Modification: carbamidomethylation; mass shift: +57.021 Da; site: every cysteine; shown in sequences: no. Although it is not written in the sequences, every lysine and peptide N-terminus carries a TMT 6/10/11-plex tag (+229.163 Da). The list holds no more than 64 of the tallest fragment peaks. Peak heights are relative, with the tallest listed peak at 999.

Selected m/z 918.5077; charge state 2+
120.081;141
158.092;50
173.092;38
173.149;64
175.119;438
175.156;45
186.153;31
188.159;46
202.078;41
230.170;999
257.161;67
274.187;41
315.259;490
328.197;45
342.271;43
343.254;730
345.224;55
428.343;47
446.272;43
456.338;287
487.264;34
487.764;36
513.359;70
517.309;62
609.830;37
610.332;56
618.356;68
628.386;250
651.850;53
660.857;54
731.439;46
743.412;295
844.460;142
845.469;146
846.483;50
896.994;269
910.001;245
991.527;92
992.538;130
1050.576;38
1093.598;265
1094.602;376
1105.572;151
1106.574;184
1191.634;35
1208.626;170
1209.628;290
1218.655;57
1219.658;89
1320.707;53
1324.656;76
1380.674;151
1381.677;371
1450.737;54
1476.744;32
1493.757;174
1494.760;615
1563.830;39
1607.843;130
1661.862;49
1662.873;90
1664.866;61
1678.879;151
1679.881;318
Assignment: ILGDDTFNLTATAVR, 0.99
Molecular formula: C78[13C]4H135N20[15N]O26; Share of listed intensity explained: 61%; Backbone bonds with an ion: 14 of 14; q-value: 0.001
Peak identities:
m/z 120.081: imm F
m/z 158.092: y1-NH3
m/z 173.092: internal TA
m/z 175.119: y1
m/z 230.170: whole tag
m/z 257.161: y2-NH3
m/z 274.187: y2
m/z 315.259: a1
m/z 328.197: y3-NH3
m/z 343.254: b1
m/z 345.224: y3
m/z 428.343: a2
m/z 446.272: y4
m/z 456.338: b2
m/z 513.359: b3
m/z 517.309: y5
m/z 618.356: y6
m/z 628.386: b4
m/z 731.439: y7
m/z 743.412: b5
m/z 844.460: b6
m/z 845.469: b6 13C
m/z 910.001: precursor-NH3++
m/z 991.527: b7
m/z 1093.598: y10
m/z 1105.572: b8
m/z 1106.574: b8 13C
m/z 1208.626: y11
m/z 1218.655: b9
m/z 1380.674: y13
m/z 1476.744: y14-NH3
m/z 1493.757: y14

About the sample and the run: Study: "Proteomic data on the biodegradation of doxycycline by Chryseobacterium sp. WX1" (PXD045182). Taxon: Chryseobacterium sp. P567. Conditions of this sample: strain: WX1; material: cells; time: 24 h; medium: doxycycline degradation medium. Cleaved with trypsin. Instrument used: Orbitrap Exploris 480. Fragmentation used: HCD.